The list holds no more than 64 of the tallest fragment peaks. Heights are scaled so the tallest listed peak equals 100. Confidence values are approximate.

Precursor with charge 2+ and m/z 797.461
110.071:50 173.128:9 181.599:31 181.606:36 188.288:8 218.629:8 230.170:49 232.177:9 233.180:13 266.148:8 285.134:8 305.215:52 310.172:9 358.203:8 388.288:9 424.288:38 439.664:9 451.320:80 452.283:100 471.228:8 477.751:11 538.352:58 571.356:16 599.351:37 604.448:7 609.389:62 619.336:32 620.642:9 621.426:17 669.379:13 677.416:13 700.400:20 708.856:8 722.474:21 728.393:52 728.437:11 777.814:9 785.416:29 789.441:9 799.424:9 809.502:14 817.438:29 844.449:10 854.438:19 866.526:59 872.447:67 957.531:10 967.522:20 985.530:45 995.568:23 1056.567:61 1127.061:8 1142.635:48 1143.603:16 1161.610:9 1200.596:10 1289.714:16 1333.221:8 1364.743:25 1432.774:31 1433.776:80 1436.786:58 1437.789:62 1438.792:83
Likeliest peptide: (tmtpro)-FFEGSIASK(tmtpro)
Probability correct: 0.99
Modifications: a TMTpro tag on the N-terminus and a TMTpro tag on K9
Formula: C62[13C]14H118N12[15N]4O20
Monoisotopic mass: 1592.9059 Da
Bonds covered: 8 of 8
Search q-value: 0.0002
Protein's organism: Mus musculus
Residues whose order the peaks leave open: none
Annotation:
305.215	whole tag
424.288	a(1)
451.320	y(1)
452.283	b(1)
538.352	y(2)
571.356	a(2)
599.351	b(2)
609.389	y(3)
700.400	a(3)
722.474	y(4)
728.393	b(3)
785.416	b(4)
809.502	y(5)
844.449	a(5)
854.438	b(5)-18
866.526	y(6)
872.447	b(5)
957.531	a(6)
967.522	b(6)-18
985.530	b(6)
995.568	y(7)
1056.567	b(7)
1142.635	y(8)
1143.603	b(8)

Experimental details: The sample was obtained from Mus musculus. Recorded for this sample: multiplex: pooled TMTpro-16plex channels of mixed experimental conditions. Proteolysis: trypsin. Data were collected with HCD fragmentation on Orbitrap Eclipse.